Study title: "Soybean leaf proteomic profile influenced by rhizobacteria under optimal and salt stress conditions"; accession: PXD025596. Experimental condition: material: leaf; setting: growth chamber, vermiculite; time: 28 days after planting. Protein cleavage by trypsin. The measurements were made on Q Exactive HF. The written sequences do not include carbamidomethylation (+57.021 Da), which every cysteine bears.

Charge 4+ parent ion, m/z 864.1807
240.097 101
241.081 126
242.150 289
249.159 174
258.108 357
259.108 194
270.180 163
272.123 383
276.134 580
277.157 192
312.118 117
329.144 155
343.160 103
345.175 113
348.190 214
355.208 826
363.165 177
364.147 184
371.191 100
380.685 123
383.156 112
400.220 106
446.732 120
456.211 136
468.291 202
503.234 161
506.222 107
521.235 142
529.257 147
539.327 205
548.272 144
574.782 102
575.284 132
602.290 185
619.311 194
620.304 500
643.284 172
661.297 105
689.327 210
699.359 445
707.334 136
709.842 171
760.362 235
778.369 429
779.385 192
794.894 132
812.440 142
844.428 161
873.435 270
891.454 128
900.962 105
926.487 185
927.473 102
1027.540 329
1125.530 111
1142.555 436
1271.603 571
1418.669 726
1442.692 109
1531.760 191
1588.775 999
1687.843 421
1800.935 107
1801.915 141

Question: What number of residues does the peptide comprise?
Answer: Number of residues: 32.

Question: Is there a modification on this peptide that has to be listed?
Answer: None.

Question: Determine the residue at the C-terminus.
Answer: Lysine (K).

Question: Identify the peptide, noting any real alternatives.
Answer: FQSSAVSALQEAAEAYLVGLFEDTNLCAIHAK
ID confidence: very strong, 99%
Close rivals: none found

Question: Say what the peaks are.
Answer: 1588.775 (y14), 355.208 (y3), 1418.669 (y12), 276.134 (b2), 1271.603 (y11), 620.304 (b6), 699.359 (y6), 1142.555 (y10), 778.369 (b8), 1687.843 (y15), 272.123 (EAA internal), 258.108 (QE internal), 1027.540 (y9), 242.150 (LQ internal), 873.435 (b9-H2O), 760.362 (b8-H2O), 348.190 (AYL internal), 689.327 (b7-H2O), 539.327 (y5), 468.291 (y4), 259.108 (b2-NH3), 1531.760 (y13), 602.290 (b6-H2O), 926.487 (y8), 364.147 (EAY internal), 363.165 (b3), 709.842 (y12^2+), 270.180 (LVG internal), 844.428 (y15^2+), 329.144 (QEA internal), 521.235 (b5), 812.440 (y7), 707.334 (b7), 794.894 (y14^2+), 891.454 (b9), 345.175 (SSAV internal), 1125.530 (y10-NH3), 1800.935 (y16), 400.220 (SALQ internal), 900.962 (y16^2+), 343.160 (AAEA internal), 240.097 (QE-H2O internal), 371.191 (LQE internal)

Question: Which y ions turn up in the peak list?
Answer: y3, y4, y5, y6, y7, y8, y9, y10, y11, y12, y13, y14, y15 and y16.

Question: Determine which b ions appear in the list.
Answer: b2, b3, b5, b6, b7, b8 and b9.

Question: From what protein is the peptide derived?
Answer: Histone H3 (LOC100306416, C6SZA4), residues 85 to 116.